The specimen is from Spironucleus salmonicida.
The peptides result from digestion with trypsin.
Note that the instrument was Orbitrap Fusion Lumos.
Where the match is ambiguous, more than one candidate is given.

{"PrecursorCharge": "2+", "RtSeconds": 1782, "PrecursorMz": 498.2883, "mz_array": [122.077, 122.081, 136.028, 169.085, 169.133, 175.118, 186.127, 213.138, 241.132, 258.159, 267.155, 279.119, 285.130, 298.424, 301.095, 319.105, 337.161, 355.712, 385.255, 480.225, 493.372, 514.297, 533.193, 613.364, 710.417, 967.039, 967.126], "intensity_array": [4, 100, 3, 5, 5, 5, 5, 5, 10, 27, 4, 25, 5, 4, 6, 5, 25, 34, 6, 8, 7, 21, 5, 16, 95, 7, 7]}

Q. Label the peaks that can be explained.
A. 710.417 is y6, 355.712 is y6 2+, 258.159 is a2, 514.297 is y4, 613.364 is y5, 385.255 is y3, 175.118 is y1

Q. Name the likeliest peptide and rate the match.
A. WVPVELPR (very strong)

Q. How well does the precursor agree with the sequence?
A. Compared with the calculated m/z (498.2873), the error amounts to +2.1 ppm.

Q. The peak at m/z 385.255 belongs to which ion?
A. The signal at m/z 385.255 corresponds to y3, namely the last 3 residues (LPR), charge 1+.

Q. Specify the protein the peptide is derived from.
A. MORN repeat-containing protein (SS50377_17979, V6LDT1), residues 282 to 289.